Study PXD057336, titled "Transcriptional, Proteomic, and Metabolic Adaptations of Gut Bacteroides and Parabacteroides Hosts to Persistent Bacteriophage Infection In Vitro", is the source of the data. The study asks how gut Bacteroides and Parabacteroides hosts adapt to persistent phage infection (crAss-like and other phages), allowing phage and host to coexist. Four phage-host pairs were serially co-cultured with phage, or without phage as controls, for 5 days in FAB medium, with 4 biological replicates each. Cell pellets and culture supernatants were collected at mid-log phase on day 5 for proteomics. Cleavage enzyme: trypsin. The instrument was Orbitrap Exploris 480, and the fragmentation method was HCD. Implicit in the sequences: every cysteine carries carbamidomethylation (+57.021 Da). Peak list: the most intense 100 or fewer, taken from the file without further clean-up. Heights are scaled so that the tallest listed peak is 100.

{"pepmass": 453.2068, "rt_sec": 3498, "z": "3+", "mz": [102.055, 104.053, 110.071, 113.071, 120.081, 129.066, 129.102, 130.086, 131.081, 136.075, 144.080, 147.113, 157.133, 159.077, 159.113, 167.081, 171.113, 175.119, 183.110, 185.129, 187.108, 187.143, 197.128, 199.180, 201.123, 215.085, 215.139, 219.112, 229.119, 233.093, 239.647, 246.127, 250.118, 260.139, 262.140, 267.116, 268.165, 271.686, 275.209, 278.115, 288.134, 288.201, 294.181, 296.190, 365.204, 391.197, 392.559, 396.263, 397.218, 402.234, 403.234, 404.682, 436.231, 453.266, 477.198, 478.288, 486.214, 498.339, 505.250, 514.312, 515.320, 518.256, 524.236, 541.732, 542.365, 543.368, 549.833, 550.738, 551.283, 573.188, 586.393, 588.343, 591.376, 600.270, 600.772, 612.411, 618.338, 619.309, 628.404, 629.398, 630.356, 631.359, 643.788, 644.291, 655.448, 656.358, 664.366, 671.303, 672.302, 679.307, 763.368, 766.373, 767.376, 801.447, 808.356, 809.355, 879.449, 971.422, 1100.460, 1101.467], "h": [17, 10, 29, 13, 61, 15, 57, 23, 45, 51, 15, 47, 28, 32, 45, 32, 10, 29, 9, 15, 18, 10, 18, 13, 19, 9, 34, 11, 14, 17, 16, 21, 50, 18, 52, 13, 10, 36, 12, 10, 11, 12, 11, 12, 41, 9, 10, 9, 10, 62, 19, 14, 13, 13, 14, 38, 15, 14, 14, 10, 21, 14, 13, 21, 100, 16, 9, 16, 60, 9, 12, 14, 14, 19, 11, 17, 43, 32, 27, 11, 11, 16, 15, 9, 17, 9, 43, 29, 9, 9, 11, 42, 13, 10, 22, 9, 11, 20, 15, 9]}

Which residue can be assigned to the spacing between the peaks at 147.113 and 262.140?
Subtraction gives 115.027, which matches the residue mass of aspartate (D) (115.027).

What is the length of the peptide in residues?
Peptide length = 11 residues.

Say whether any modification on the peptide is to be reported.
None to report.

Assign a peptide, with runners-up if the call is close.
1. ASVEYHFFDDK (confidence 99%)

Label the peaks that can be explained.
imm E: 102.06
imm H: 110.07
imm F: 120.08
y1-18: 129.10
y1-17: 130.09
a2: 131.08
imm Y: 136.08
y1: 147.11
b2: 159.08
y2: 262.14
y6^2: 404.68
y7^2: 486.21
y4: 524.24
y8-18^2: 541.73
y8^2: 550.74
y9^2: 600.27
y9^2 isotope: 600.77
y10^2: 643.79
y10^2 isotope: 644.29
y5: 671.30
y5 isotope: 672.30
p^2: 679.31
y6: 808.36
y6 isotope: 809.36
y7: 971.42
y8: 1100.46
y8 isotope: 1101.47

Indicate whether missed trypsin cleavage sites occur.
There are none.